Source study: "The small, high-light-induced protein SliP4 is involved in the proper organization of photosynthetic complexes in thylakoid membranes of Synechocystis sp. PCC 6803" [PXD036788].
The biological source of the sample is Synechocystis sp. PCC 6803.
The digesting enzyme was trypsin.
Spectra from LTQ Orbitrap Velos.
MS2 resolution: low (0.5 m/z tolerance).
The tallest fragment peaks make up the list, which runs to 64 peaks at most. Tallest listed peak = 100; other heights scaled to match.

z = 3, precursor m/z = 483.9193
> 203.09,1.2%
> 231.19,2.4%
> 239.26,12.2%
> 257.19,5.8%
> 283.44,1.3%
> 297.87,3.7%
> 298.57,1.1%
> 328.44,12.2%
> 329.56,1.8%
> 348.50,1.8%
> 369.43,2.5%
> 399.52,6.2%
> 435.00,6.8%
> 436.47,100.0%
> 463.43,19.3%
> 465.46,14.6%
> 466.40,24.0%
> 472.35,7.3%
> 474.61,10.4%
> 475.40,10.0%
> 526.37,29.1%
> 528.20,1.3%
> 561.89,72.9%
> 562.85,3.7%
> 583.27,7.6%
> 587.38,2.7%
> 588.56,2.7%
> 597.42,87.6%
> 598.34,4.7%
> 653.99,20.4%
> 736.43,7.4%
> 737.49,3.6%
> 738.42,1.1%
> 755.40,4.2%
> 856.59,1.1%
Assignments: b_2-H2O at 239.26; b_2 at 257.19; y_5(2+) at 297.87; b_3 at 328.44; b_4 at 399.52; y_12(3+) at 436.47; y_9(2+) at 526.37; y_10(2+) at 561.89; y_11(2+) at 597.42; y_12(2+) at 653.99; b_7 at 755.40; b_8 at 856.59
Assignment: (ac)-TIAAENLTANHPR
Assignment confidence: 99%
PTMs: acetylation on the N-terminus; Chemical formula: C61H100N20O21; Mass error: -0.8 ppm; Cleavages seen: 6 of 12; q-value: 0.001; Source protein: Cytochrome c oxidase subunit 1 (ctaD, Q06473); Taxon: Synechocystis sp.